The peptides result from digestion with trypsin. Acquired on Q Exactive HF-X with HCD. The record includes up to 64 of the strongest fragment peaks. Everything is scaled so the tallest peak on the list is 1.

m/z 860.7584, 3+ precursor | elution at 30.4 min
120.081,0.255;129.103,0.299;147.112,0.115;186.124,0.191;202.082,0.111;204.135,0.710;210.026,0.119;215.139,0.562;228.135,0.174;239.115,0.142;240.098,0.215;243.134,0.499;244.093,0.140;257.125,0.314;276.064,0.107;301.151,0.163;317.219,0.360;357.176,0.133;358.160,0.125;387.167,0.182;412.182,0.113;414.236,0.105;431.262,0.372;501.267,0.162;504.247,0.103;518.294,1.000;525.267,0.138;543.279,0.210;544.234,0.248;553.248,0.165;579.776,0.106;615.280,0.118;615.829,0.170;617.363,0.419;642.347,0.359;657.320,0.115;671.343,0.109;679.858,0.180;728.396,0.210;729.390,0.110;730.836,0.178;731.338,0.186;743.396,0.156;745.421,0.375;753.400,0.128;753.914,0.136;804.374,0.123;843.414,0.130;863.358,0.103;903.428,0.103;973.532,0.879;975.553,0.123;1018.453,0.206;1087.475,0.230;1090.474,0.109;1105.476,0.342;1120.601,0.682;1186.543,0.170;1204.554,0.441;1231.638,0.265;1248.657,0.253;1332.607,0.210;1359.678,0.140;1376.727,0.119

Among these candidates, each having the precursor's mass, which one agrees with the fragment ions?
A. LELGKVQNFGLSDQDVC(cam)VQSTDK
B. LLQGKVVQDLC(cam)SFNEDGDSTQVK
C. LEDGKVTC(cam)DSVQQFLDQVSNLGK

C, LEDGKVTC(cam)DSVQQFLDQVSNLGK.

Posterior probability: 0.99
Fragment matches: 147.112 = y1; 204.135 = y2; 317.219 = y3; 431.262 = y4; 518.294 = y5; 617.363 = y6; 745.421 = y7; 973.532 = y9; 1120.601 = y10; 1248.657 = y11; 1376.727 = y12; 243.134 = b2; 358.160 = b3; 543.279 = b5; 642.347 = b6; 743.396 = b7; 903.428 = b8; 1018.453 = b9; 1105.476 = b10; 553.248 = b10++; 1204.554 = b11; 1332.607 = b12; 730.836 = b13++; 804.374 = b14++; 129.103 = y1-H2O; 186.124 = y2-H2O; 414.236 = y4-NH3; 501.267 = y5-NH3; 728.396 = y7-NH3; 843.414 = y8-NH3; 1231.638 = y11-NH3; 615.829 = y11-H2O++; 679.858 = y12-H2O++; 729.390 = y13-H2O++; 525.267 = b5-H2O; 1087.475 = b10-H2O; 1186.543 = b11-H2O; 215.139 = a2; 202.082 = internal SN; 228.135 = internal VQ; 244.093 = internal DQ; 257.125 = internal QQ; 276.064 = internal C(cam)D; 301.151 = internal DGK; 357.176 = internal LDQ; 504.247 = internal QFLD; 120.081 = Imm-F; 731.338 = b13++ iso1